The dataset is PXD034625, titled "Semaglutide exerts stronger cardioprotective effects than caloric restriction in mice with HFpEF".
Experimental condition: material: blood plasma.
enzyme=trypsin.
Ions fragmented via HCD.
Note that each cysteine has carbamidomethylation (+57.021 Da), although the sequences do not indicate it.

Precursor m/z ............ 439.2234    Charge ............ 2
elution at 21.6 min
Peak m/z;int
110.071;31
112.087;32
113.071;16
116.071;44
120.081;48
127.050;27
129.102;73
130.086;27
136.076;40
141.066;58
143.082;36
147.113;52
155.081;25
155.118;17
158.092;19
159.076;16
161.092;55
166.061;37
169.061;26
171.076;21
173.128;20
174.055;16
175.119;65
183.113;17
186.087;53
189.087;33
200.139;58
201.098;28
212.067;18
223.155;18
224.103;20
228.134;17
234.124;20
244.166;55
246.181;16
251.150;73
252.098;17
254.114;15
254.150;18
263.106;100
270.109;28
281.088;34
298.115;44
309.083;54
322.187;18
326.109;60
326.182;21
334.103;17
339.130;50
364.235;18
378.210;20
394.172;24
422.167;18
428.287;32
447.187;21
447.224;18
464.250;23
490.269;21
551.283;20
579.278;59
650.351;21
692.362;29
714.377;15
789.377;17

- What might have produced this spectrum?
  ANIDW(diox)VK
Estimated confidence: 90%
Also possible: nothing close

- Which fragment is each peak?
  129.102 y1-H2O, 579.278 y4, 186.087 b2, 147.113 y1, 692.362 y5, 130.086 y1-NH3, 169.061 b2-NH3, 464.250 y3, 158.092 a2, 447.224 y3-NH3, 789.377 y6-NH3, 246.181 y2

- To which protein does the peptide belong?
  Aminopeptidase N (Anpep, P97449), residues 945 to 951.

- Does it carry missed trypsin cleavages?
  No.